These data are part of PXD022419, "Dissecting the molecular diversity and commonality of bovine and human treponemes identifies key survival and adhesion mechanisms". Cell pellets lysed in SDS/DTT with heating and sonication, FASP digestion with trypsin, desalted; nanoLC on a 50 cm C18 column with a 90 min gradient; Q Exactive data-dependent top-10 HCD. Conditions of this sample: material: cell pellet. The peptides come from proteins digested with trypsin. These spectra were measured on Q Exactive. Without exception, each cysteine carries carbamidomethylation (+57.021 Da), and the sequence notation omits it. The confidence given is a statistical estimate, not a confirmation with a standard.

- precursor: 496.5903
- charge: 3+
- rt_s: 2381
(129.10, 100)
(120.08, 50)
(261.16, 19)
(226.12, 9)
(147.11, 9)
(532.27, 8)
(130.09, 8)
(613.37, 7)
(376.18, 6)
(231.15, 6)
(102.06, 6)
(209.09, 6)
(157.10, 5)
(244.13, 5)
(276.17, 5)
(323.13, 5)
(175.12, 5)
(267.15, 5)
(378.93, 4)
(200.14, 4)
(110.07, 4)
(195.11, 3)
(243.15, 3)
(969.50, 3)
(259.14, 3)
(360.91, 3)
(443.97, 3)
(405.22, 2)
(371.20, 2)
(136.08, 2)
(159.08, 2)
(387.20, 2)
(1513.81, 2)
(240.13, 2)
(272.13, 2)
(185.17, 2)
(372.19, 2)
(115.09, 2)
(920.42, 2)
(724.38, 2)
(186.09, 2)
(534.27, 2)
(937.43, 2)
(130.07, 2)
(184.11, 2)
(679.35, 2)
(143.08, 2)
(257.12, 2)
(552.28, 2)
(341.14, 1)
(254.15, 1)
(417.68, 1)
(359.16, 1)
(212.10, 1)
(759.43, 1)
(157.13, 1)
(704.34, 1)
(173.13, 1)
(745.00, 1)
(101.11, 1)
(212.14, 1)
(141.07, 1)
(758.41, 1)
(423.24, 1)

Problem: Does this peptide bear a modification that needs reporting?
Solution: The answer is no.

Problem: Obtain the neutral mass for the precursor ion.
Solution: The neutral mass is 1486.749 Da, from (m/z − 1.00728) × 3.

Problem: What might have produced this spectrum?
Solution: KFFKEEFGVDNK 99%

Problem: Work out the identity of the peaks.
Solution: 129.10 is y1-18; 120.08 is imm. F; 261.16 is y2; 147.11 is y1; 532.27 is y5; 130.09 is y1-17; 376.18 is y3; 102.06 is imm. E; 244.13 is y2-17; 276.17 is b2; 243.15 is y2-18; 259.14 is b2-17; 272.13 is internal-GVD; 937.43 is y8; 679.35 is y6; 552.28 is internal-FFKE; 359.16 is y3-17; 101.11 is a1; 423.24 is b3

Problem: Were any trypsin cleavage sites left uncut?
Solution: 2, namely after K1 and K4.

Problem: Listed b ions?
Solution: b2 and b3.